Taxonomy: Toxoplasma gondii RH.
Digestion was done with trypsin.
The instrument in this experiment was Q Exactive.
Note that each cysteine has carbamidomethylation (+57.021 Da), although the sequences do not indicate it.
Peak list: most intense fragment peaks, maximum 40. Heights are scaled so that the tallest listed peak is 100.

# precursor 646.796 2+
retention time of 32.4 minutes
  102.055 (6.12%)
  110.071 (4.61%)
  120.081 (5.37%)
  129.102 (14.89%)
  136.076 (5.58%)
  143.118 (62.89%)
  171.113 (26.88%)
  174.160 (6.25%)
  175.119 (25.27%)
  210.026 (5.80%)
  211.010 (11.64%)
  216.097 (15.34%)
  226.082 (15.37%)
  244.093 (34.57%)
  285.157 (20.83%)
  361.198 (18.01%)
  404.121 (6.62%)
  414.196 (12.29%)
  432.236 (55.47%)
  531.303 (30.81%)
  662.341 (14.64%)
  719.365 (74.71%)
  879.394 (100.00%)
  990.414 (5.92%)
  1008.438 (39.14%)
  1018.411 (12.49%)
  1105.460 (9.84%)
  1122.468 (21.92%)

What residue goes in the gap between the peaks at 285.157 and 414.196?
Gap 129.039: glutamate (E), residue mass 129.043.

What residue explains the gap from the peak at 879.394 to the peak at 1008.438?
A difference of 129.044 is observed; it matches glutamate (E), residue mass 129.043.

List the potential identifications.
GLNECGMVAWR (confident, 99%)

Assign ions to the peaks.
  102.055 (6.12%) imm E
  110.071 (4.61%) none
  120.081 (5.37%) none
  129.102 (14.89%) none
  136.076 (5.58%) none
  143.118 (62.89%) a(2)
  171.113 (26.88%) b(2)
  174.160 (6.25%) none
  175.119 (25.27%) y(1)
  210.026 (5.80%) none
  211.010 (11.64%) none
  216.097 (15.34%) int. NE-28
  226.082 (15.37%) int. NE-18
  244.093 (34.57%) int. NE
  285.157 (20.83%) b(3)
  361.198 (18.01%) y(2)
  404.121 (6.62%) int. NEC
  414.196 (12.29%) b(4)
  432.236 (55.47%) y(3)
  531.303 (30.81%) y(4)
  662.341 (14.64%) y(5)
  719.365 (74.71%) y(6)
  879.394 (100.00%) y(7)
  990.414 (5.92%) none
  1008.438 (39.14%) y(8)
  1018.411 (12.49%) none
  1105.460 (9.84%) y(9)-17
  1122.468 (21.92%) none

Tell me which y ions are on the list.
y1, y2, y3, y4, y5, y6, y7 and y8.